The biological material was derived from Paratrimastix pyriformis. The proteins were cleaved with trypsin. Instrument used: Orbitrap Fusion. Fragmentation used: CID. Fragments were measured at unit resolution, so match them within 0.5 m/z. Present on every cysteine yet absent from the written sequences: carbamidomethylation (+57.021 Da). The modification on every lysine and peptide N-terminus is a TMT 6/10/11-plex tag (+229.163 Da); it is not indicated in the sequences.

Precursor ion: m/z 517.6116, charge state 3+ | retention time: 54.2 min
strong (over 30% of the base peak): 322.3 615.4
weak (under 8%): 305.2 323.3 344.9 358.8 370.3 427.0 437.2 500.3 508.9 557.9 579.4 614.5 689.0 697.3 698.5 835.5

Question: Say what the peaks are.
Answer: {"y2": 322.3, "y7": 835.5, "b2++": 358.8, "b5++": 500.3, "b6++": 557.9, "b7++": 615.4, "b8++": 689.0, "b2-H2O": 698.5, "b4-H2O++": 427.0}

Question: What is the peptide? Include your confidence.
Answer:
  KEPGEDDFR - confident

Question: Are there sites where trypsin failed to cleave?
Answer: 1, on the C-terminal side of K1.

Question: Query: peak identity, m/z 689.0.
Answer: For m/z 689.0, the assignment is b8++: the first 8 residues (KEPGEDDF), charge 2+.